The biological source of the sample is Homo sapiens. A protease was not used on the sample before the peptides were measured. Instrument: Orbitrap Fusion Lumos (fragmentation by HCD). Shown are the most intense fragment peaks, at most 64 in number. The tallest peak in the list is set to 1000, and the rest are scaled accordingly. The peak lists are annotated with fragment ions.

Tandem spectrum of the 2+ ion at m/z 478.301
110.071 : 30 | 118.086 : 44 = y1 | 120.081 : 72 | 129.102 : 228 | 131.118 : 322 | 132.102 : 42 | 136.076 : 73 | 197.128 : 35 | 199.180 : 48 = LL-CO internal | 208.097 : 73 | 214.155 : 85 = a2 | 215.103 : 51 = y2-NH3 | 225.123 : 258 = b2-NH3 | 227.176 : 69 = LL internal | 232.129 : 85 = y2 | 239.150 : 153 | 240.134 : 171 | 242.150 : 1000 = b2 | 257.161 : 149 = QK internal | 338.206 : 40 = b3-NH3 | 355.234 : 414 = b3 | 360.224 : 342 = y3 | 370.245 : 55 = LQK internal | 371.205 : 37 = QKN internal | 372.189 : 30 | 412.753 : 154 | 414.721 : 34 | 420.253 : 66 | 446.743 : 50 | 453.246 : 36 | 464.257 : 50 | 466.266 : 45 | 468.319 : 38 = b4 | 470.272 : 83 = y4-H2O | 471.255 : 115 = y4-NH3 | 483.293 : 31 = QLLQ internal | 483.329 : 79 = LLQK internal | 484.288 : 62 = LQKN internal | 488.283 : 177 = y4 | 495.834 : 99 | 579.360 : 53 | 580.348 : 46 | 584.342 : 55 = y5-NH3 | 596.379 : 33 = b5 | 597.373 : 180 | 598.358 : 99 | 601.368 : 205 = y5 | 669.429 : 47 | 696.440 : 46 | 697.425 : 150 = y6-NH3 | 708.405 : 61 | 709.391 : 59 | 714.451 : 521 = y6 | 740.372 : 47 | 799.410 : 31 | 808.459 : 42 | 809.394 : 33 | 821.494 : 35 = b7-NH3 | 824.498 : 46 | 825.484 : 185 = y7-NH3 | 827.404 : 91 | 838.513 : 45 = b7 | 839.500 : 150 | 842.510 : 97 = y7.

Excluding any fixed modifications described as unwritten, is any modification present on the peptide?
Modifications to report: none.

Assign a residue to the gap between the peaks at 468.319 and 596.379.
Taking the difference yields 128.060, in agreement with glutamine (Q), residue mass 128.059.

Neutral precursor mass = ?
954.587 Da; that is (m/z − 1.00728) times 2.

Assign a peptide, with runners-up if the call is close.
IQLLQKNV
Probability correct: 99%

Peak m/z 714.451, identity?
m/z 714.451 is due to y6, that is, the last 6 residues (LLQKNV), charge 1+.